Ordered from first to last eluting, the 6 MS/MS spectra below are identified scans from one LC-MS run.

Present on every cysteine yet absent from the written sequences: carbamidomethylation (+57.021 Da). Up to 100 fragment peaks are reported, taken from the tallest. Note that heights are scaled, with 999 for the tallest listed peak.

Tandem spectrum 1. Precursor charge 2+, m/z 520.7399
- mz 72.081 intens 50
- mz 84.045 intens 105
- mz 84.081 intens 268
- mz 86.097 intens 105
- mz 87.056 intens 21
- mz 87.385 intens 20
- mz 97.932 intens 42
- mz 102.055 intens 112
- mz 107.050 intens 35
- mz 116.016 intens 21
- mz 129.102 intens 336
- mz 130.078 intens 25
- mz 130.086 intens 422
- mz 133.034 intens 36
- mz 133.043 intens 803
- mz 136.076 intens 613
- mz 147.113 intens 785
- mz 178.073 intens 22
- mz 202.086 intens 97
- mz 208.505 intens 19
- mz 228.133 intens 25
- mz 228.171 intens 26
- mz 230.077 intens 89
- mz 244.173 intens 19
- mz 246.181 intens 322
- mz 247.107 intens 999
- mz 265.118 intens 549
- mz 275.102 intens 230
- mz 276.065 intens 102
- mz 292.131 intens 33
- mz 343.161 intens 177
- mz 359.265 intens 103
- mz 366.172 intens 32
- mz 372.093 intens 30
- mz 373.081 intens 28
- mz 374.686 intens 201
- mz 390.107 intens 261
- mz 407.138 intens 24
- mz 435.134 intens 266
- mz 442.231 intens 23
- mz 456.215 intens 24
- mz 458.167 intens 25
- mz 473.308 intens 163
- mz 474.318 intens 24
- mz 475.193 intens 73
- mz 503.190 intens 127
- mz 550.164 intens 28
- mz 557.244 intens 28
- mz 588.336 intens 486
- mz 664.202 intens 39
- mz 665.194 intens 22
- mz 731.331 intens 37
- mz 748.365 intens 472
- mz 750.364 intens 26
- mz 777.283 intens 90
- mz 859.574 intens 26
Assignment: EYCDNLVK
Match probability: 99%
Peak annotations: 72.081 -> immonium V, 84.045 -> immonium E-H2O, 84.081 -> immonium K-NH3, 86.097 -> immonium L/I, 87.056 -> immonium N, 102.055 -> a1, 129.102 -> y1-H2O, 130.086 -> y1-NH3, 133.043 -> immonium C(cam), 136.076 -> immonium Y, 147.113 -> y1, 228.133 -> NL internal, 228.171 -> y2-H2O, 230.077 -> DN internal, 246.181 -> y2, 265.118 -> a2, 275.102 -> b2-H2O, 276.065 -> CD internal, 343.161 -> DNL internal, 359.265 -> y3, 366.172 -> y6-NH3^2+, 374.686 -> y6^2+, 390.107 -> CDN internal, 435.134 -> b3-H2O, 442.231 -> DNLV internal, 456.215 -> y7^2+, 473.308 -> y4, 503.190 -> CDNL internal, 550.164 -> b4-H2O, 588.336 -> y5, 664.202 -> b5-H2O, 665.194 -> b5-NH3, 748.365 -> y6, 777.283 -> b6-H2O

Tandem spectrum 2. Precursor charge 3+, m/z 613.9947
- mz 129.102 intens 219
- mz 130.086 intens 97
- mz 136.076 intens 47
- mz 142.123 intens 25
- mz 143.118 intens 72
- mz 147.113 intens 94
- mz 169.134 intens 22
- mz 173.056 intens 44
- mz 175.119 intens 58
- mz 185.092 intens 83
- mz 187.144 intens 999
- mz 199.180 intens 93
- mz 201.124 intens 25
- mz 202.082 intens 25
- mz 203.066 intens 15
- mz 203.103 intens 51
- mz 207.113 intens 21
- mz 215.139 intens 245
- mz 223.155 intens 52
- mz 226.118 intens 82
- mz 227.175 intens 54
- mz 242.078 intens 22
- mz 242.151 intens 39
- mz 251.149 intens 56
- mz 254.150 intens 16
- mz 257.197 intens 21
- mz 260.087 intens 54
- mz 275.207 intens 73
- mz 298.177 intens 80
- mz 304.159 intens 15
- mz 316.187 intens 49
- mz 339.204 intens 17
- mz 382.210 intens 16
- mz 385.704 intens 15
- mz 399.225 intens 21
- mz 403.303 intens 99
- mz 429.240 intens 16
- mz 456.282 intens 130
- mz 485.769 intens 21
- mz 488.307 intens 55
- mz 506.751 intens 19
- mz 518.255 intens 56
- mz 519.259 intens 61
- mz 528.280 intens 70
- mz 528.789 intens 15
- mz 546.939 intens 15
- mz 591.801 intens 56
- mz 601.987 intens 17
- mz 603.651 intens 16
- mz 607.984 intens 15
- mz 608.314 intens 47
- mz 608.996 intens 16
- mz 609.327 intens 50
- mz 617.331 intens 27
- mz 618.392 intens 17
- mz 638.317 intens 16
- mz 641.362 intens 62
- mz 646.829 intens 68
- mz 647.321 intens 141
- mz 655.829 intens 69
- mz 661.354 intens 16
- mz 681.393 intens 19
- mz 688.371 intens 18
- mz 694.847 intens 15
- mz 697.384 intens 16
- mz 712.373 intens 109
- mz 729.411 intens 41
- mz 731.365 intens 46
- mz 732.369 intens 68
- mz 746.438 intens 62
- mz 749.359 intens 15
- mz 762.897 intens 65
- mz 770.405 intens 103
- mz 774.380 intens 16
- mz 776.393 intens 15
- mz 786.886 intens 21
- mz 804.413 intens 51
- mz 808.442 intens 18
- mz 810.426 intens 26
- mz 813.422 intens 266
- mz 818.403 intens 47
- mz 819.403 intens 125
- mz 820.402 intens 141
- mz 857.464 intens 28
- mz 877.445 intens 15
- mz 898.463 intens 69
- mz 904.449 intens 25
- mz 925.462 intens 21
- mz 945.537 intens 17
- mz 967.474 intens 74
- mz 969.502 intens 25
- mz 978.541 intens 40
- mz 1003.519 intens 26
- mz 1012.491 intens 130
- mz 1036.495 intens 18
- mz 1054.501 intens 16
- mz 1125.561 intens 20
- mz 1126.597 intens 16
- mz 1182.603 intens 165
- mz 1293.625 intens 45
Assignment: TLTTIQGISDEYDKKK
Match probability: 99%
Peak annotations: 129.102 -> y1-H2O, 130.086 -> y1-NH3, 136.076 -> immonium Y, 147.113 -> y1, 185.092 -> TT-H2O internal, 187.144 -> a2, 201.124 -> IS internal, 203.066 -> SD internal, 203.103 -> TT internal, 215.139 -> b2, 242.151 -> IQ internal, 257.197 -> y2-H2O, 275.207 -> y2, 298.177 -> b3-H2O, 316.187 -> b3, 399.225 -> b4-H2O, 403.303 -> y3, 506.751 -> y8^2+, 591.801 -> y10^2+, 607.984 -> prec-H2O^3+, 608.314 -> prec-NH3^3+, 646.829 -> y11-H2O^2+, 647.321 -> y11-NH3^2+, 655.829 -> y11^2+, 681.393 -> y5, 697.384 -> b7-H2O, 712.373 -> y12^2+, 762.897 -> y13^2+, 774.380 -> b14-H2O^2+, 804.413 -> y14-H2O^2+, 810.426 -> y6, 813.422 -> y14^2+, 925.462 -> y7, 1012.491 -> y8, 1182.603 -> y10, 1293.625 -> y11-NH3

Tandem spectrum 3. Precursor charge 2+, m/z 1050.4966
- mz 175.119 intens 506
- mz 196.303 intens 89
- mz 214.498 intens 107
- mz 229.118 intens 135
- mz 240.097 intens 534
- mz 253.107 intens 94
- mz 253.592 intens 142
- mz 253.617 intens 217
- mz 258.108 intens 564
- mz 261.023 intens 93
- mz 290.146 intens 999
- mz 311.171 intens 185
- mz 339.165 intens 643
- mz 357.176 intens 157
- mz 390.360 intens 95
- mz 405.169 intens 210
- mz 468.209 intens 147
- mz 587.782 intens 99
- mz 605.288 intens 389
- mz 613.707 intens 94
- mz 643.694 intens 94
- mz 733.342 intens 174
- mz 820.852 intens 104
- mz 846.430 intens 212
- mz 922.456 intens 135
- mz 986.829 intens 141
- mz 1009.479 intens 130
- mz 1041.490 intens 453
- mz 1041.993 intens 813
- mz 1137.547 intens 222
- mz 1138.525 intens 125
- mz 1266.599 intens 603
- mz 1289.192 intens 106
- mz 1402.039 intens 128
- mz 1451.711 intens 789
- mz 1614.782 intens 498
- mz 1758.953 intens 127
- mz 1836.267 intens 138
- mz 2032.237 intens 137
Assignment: EQVEYGKEQYLQSIDDR
Match probability: 99%
Peak annotations: 175.119 -> y1, 229.118 -> VE internal, 240.097 -> b2-H2O, 258.108 -> b2, 290.146 -> y2, 339.165 -> b3-H2O, 357.176 -> b3, 405.169 -> y3, 468.209 -> b4-H2O, 605.288 -> y5, 733.342 -> y6, 846.430 -> y7, 1041.490 -> prec-H2O^2+, 1041.993 -> prec-H2O^2+ 13C, 1137.547 -> y9, 1266.599 -> y10, 1451.711 -> y12, 1614.782 -> y13

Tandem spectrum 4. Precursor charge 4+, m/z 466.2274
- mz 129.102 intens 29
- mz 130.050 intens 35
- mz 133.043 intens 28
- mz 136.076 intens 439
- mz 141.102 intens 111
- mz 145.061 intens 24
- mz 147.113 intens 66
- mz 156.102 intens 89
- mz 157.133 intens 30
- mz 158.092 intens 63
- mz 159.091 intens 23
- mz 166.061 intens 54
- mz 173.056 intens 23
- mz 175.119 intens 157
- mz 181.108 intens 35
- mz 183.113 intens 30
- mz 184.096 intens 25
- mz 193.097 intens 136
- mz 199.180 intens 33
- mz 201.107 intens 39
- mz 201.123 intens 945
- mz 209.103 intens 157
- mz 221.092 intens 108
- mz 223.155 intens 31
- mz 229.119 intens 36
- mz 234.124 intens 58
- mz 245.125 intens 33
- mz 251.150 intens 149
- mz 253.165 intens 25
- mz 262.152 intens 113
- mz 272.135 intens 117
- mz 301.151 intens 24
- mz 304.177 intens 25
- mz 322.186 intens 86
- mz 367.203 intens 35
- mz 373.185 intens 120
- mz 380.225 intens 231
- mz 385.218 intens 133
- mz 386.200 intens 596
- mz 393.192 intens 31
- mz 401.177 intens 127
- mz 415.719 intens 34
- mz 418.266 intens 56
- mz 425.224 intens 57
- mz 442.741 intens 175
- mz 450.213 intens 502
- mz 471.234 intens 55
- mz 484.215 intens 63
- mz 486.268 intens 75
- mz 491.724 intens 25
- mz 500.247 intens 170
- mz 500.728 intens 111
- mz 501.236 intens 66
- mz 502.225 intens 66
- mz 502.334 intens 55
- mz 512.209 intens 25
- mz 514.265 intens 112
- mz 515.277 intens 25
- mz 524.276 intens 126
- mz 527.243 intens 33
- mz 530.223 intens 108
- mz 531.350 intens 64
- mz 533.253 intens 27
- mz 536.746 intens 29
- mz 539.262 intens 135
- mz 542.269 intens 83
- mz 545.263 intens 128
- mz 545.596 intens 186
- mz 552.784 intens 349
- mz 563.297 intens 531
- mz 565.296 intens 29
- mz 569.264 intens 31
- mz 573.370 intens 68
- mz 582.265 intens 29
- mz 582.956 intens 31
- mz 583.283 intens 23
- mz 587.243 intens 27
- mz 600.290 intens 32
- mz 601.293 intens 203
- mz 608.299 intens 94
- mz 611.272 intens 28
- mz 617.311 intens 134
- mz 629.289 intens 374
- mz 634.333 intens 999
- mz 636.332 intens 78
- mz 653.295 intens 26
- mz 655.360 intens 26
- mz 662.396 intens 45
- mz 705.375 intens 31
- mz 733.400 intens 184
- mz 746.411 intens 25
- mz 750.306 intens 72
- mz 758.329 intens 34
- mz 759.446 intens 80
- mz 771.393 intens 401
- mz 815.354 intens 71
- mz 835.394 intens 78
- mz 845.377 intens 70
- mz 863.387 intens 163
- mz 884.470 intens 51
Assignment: DIRDEEGYLHALGMSR
Match probability: 99%
Peak annotations: 136.076 -> immonium Y, 158.092 -> y1-NH3, 175.119 -> y1, 181.108 -> HA-CO internal, 193.097 -> GY-CO internal, 201.123 -> a2, 209.103 -> HA internal, 221.092 -> GY internal, 223.155 -> LH-CO internal, 229.119 -> b2, 245.125 -> y2-NH3, 251.150 -> LH internal, 262.152 -> y2, 272.135 -> RD internal, 322.186 -> LHA internal, 367.203 -> b3-H2O, 385.218 -> b3, 386.200 -> y7^2+, 393.192 -> y3, 401.177 -> RDE internal, 442.741 -> y8^2+, 450.213 -> y4, 471.234 -> GYLH internal, 500.247 -> b4, 514.265 -> IRDE internal, 524.276 -> y9^2+, 530.223 -> RDEE internal, 545.263 -> y14^3+, 545.596 -> y14^3+ 13C, 552.784 -> y10^2+, 563.297 -> y5, 582.956 -> y15^3+, 601.293 -> a5, 608.299 -> y11-H2O^2+, 611.272 -> b5-H2O, 617.311 -> y11^2+, 629.289 -> b5, 634.333 -> y6, 758.329 -> b6, 771.393 -> y7, 815.354 -> b7, 835.394 -> b15-H2O^2+, 884.470 -> y8

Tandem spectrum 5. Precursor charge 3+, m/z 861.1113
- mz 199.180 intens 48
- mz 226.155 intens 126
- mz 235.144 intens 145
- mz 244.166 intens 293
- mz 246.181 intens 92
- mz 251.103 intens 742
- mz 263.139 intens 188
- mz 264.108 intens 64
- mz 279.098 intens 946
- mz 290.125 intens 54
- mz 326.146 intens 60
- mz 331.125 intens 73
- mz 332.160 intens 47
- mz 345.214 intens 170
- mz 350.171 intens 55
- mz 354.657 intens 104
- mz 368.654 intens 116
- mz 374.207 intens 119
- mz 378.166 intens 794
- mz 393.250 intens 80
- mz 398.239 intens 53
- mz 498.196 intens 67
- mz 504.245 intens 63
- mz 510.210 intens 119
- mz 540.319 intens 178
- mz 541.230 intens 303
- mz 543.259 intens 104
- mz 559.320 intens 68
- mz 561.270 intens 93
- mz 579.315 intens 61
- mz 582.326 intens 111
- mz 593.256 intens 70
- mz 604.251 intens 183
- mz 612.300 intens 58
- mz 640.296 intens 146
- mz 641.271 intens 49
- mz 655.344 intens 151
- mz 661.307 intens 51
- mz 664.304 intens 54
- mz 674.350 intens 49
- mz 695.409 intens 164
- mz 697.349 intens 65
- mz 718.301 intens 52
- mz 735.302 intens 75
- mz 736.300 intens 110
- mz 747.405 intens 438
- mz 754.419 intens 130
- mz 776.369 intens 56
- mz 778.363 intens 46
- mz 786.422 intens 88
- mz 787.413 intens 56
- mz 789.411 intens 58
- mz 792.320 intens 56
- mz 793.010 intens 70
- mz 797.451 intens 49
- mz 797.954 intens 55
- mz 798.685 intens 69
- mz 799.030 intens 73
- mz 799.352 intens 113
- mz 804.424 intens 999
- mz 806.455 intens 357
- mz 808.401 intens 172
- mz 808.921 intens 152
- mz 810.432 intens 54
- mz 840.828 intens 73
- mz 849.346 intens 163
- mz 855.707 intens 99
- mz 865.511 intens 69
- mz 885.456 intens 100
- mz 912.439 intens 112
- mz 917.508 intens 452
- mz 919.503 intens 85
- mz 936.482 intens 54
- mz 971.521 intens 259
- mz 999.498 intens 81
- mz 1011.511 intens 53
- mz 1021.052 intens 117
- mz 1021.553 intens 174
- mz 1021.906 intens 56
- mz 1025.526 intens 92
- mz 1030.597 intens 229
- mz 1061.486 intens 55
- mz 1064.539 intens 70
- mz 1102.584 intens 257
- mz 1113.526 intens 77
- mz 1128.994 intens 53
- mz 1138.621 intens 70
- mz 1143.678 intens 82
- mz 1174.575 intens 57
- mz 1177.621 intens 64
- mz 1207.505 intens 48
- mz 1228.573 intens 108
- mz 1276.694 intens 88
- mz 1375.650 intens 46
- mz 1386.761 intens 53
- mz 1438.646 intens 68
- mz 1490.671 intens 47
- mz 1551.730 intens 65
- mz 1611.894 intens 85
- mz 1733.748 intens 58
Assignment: DYVYVSQDPKDQLLLGPAYATPK
Match probability: 99%
Peak annotations: 226.155 -> y2-H2O, 235.144 -> YV-CO internal, 244.166 -> y2, 251.103 -> a2, 263.139 -> YV internal, 279.098 -> b2, 331.125 -> SQD internal, 332.160 -> PAY internal, 345.214 -> y3, 350.171 -> a3, 374.207 -> y7^2+, 378.166 -> b3, 398.239 -> y4-H2O, 504.245 -> PAYAT internal, 541.230 -> b4, 579.315 -> y5, 582.326 -> PKDQL internal, 612.300 -> a5, 640.296 -> b5, 695.409 -> PKDQLL internal, 747.405 -> y7, 776.369 -> b13^2+, 786.422 -> y8-H2O, 797.451 -> y15-H2O^2+, 797.954 -> y15-NH3^2+, 804.424 -> y8, 806.455 -> y15^2+, 917.508 -> y9, 971.521 -> y18^2+, 1021.052 -> y19^2+, 1021.553 -> y19^2+ 13C, 1030.597 -> y10, 1102.584 -> y20^2+, 1143.678 -> y11, 1386.761 -> y13, 1438.646 -> b12, 1551.730 -> b13, 1611.894 -> y15

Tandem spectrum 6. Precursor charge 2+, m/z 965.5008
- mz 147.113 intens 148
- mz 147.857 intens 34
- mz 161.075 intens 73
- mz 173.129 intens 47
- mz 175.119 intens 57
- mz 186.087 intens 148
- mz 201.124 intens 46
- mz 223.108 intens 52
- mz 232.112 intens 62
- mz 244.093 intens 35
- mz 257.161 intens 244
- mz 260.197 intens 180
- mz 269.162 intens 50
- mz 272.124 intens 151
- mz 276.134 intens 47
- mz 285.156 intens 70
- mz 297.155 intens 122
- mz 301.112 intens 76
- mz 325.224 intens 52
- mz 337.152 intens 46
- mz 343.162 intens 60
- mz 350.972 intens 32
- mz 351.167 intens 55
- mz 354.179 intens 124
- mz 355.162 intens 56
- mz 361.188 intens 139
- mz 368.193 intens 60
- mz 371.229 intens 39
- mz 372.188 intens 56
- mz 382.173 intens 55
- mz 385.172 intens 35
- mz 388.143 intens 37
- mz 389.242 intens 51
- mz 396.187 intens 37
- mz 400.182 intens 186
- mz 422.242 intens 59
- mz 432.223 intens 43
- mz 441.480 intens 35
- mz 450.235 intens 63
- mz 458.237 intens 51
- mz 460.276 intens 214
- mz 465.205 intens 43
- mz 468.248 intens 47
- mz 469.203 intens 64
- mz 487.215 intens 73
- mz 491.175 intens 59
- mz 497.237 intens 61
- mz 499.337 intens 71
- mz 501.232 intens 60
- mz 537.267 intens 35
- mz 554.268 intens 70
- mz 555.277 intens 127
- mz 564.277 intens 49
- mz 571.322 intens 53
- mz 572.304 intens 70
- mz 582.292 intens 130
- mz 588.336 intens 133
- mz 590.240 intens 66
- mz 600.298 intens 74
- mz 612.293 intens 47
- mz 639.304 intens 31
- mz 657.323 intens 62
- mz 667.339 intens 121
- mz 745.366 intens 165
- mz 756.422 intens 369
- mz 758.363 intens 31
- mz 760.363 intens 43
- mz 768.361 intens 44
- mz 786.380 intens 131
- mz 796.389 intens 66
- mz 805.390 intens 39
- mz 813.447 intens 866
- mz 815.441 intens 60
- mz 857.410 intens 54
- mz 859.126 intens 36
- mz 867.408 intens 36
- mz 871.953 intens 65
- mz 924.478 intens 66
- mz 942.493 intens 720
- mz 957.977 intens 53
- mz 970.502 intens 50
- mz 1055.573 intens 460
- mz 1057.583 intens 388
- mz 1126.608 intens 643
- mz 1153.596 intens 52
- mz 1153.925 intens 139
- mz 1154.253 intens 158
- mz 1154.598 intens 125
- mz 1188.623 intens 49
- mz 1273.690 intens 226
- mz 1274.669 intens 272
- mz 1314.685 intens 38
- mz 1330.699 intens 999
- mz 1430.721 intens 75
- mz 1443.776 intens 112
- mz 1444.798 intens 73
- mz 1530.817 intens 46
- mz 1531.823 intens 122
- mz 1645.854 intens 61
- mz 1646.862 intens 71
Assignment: GAGVDSLGFAIEGPAQAEIK
Match probability: 99%
Peak annotations: 147.113 -> y1, 173.129 -> SL-CO internal, 186.087 -> b3, 201.124 -> SL internal, 257.161 -> a4, 260.197 -> y2, 272.124 -> GVD internal, 276.134 -> GFA internal, 285.156 -> b4, 297.155 -> PAQ internal, 343.162 -> AGVD internal, 354.179 -> GPAQ internal, 355.162 -> EGPA internal, 368.193 -> PAQA internal, 371.229 -> y3-H2O, 372.188 -> a5, 382.173 -> b5-H2O, 389.242 -> y3, 400.182 -> b5, 460.276 -> y4, 469.203 -> b6-H2O, 487.215 -> b6, 497.237 -> PAQAE internal, 572.304 -> a7, 582.292 -> b7-H2O, 588.336 -> y5, 600.298 -> b7, 639.304 -> b8-H2O, 657.323 -> b8, 756.422 -> y7, 786.380 -> b9-H2O, 813.447 -> y8, 857.410 -> b10-H2O, 924.478 -> y9-H2O, 942.493 -> y9, 970.502 -> b11-H2O, 1055.573 -> y10, 1126.608 -> y11, 1273.690 -> y12, 1330.699 -> y13, 1443.776 -> y14, 1530.817 -> y15, 1645.854 -> y16, 1646.862 -> y16 13C

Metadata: The sample was obtained from Nematostella vectensis. Proteins were subjected to digestion with trypsin. The instrument in this experiment was Q Exactive; ions were fragmented by HCD.